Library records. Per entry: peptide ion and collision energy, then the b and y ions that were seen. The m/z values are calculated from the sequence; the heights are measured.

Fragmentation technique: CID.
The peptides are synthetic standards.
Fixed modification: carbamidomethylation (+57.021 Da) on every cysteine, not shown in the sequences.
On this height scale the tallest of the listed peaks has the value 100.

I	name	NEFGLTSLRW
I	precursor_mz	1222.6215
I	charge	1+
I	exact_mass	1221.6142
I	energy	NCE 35
No.|m/z|Height %|assignment
1|391.161|2|b3
2|448.183|1|b4
3|474.282|2|y3
4|561.267|6|b5
5|662.314|5|b6
6|749.346|2|b7
7|775.446|6|y6
8|832.468|4|y7
9|862.430|1|b8
10|979.536|100|y8
11|1018.532|31|b9
12|1108.579|4|y9

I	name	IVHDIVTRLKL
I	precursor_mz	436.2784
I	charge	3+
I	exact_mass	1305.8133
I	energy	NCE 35
No.|m/z|Height %|assignment
1|213.160|4|b2
2|350.219|3|b3
3|365.253|1|y6^2+
4|421.795|7|y7^2+
5|465.246|2|b4
6|479.308|8|y8^2+
7|524.319|2|b9^2+
8|529.382|3|y4
9|547.838|100|y9^2+
10|588.367|2|b10^2+
11|597.372|13|y10^2+
12|630.430|2|y5
13|729.498|2|y6
14|842.582|2|y7

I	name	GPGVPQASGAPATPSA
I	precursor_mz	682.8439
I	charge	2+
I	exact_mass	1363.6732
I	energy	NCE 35
No.|m/z|Height %|assignment
1|274.140|37|y3
2|311.171|14|b4
3|375.187|16|y4
4|536.283|4|b6
5|543.277|90|y6
6|607.320|9|b7
7|614.314|4|y7
8|671.336|4|y8
9|694.352|7|b8
10|751.373|4|b9
11|758.368|9|y9
12|822.410|100|b10
13|829.405|3|y10
14|990.500|25|b12
15|1054.516|36|y12
16|1091.548|84|b13

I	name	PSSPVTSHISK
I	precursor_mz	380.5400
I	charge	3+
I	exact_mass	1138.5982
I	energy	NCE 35
No.|m/z|Height %|assignment
1|147.113|7|y1
2|185.092|31|b2
3|234.145|15|y2
4|242.648|13|y4^2+
5|272.124|8|b3
6|286.164|18|y5^2+
7|336.687|30|y6^2+
8|347.229|18|y3
9|369.177|100|b4
10|386.222|6|y7^2+
11|397.196|17|b8^2+
12|434.748|75|y8^2+
13|453.738|14|b9^2+
14|468.245|32|b5
15|478.264|87|y9^2+
16|484.288|19|y4
17|497.254|11|b10^2+
18|521.780|58|y10^2+
19|569.293|2|b6
20|571.320|36|y5
21|656.325|3|b7
22|672.367|45|y6
23|771.436|5|y7
24|793.384|3|b8
25|868.489|3|y8

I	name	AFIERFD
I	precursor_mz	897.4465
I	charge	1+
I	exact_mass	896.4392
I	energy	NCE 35
No.|m/z|Height %|assignment
1|281.113|3|y2
2|332.197|4|b3
3|437.214|27|y3
4|461.239|6|b4
5|566.257|1|y4
6|617.341|100|b5
7|679.341|8|y5
8|764.409|96|b6
9|826.409|7|y6

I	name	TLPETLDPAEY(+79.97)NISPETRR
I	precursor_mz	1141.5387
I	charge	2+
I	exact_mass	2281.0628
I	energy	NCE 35
No.|m/z|Height %|assignment
1|432.268|2|y3
2|441.234|1|b4
3|655.366|2|b6
4|658.363|5|y5
5|708.319|7|y11^2+
6|745.395|6|y6
7|756.846|29|y12^2+
8|770.393|9|b7
9|814.359|4|y13^2+
10|858.479|2|y7
11|870.901|1|y14^2+
12|921.425|7|y15^2+
13|938.483|1|b9
14|972.522|3|y8
15|985.946|12|y16^2+
16|1034.473|35|y17^2+
17|1067.526|2|b10
18|1091.015|2|y18^2+
19|1215.552|5|y9
20|1344.594|2|y10
21|1415.631|4|y11
22|1512.684|100|y12
23|1537.682|2|b13
24|1624.714|2|b14
25|1627.711|5|y13

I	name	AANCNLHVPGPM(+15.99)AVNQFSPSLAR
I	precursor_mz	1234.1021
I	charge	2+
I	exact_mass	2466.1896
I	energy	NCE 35
No.|m/z|Height %|assignment
1|543.325|2|y5
2|630.357|2|y6
3|644.282|2|b6
4|777.425|2|y7
5|781.341|20|b7
6|781.864|3|b15^2+
7|794.401|2|y15^2+
8|880.409|65|b8
9|905.484|1|y8
10|912.465|1|y17^2+
11|977.462|1|b9
12|1019.527|5|y9
13|1034.484|1|b10
14|1054.986|1|b20^2+
15|1118.595|2|y10
16|1147.046|1|b22^2+
17|1163.065|3|y21^2+
18|1189.632|3|y11
19|1198.583|2|y22^2+
20|1349.609|2|b13
21|1433.721|2|y13
22|1448.677|2|b14
23|1490.742|3|y14
24|1562.720|1|b15
25|1587.795|100|y15
26|1686.863|10|y16
27|1823.922|3|y17
28|1837.847|1|b17